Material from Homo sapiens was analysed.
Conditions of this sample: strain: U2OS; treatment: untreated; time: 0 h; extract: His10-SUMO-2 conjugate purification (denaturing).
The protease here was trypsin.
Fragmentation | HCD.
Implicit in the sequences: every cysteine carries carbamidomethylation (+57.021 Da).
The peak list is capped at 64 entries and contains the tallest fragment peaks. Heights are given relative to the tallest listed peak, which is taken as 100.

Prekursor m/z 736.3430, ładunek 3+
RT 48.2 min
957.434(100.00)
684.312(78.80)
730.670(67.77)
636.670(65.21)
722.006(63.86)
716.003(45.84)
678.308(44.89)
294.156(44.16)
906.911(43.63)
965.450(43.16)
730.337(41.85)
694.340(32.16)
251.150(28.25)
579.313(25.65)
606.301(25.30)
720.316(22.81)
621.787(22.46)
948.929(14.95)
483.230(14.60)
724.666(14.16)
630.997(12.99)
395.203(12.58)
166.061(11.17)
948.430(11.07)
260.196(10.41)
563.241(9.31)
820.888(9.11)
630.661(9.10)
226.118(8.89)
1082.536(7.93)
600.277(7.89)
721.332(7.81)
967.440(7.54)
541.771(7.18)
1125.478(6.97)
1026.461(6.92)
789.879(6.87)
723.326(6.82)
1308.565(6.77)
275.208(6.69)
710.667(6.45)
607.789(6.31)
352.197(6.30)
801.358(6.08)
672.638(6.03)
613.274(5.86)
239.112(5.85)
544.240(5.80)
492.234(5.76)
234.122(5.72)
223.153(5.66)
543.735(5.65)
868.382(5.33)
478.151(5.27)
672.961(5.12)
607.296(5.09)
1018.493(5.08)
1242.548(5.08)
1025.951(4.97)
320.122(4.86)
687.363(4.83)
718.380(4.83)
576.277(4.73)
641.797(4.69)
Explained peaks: internal-HT (239.112); y2 (275.208); b2 (294.156); internal-FDG (320.122); b3 (395.203); y8 2+ (483.230); b8 2+ (492.234); b9 2+ (541.771); y9 2+ (563.241); y5 (606.301); b10-NH3 2+ (613.274); b10 2+ (621.787); y17 3+ (684.312); y6 (721.332); precursor-H2O 3+ (730.337); precursor-NH3 3+ (730.670); b13 2+ (801.358); y13 2+ (820.888); y15 2+ (906.911); y8-NH3 (948.430); y16-NH3 2+ (948.929); y16 2+ (957.434); y8 (965.450); y17 2+ (1025.951); y17 2+ isotope (1026.461); b9 (1082.536); y9 (1125.478)
Assignment: [Carbamyl]-IHTGDRPYVCPFDGCNKK, firm
Theoretical neutral mass: 2206.0048 Da
Precursor mass error: +1.1 ppm
Share of listed intensity explained: 54%
Bond coverage: 10 of 17
From protein: Transcriptional repressor protein YY1 (YY1, P25490)
Residues: 376-393
Neutral mass: 2206.007 Da